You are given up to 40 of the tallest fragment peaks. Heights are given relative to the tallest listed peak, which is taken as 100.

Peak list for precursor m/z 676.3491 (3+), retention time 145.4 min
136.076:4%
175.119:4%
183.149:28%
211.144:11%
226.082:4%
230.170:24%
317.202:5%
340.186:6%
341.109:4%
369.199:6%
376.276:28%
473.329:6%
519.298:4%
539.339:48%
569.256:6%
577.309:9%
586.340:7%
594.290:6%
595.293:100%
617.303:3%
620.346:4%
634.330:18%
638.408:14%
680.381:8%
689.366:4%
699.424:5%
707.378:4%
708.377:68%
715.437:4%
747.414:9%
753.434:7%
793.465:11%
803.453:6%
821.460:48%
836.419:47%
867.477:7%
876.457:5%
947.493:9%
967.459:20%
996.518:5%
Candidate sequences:
1. [+229.1629]-STTTTDMIAELGPAFSR: 99%
Precursor mass error: +0.5 ppm
Explained intensity: 26%
Cleavages seen: 11 of 16
Neutral mass: 2026.025 Da
Annotated peaks:
175.119  y1
230.170  tag ion
317.202  b1
519.298  b3
577.309  y5
617.303  y6-NH3
620.346  b4
634.330  y6
747.414  y7
836.419  b6
876.457  y8
947.493  y9
967.459  b7

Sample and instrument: Sample source (organism): Sus scrofa domesticus. The sample: material: lung tissue; tmt mix: control and hydrogen sulfide inhalation lung samples; fraction: fraction 4. The digesting enzyme was trypsin. Fragment spectra were generated by HCD and measured on Orbitrap Fusion Lumos.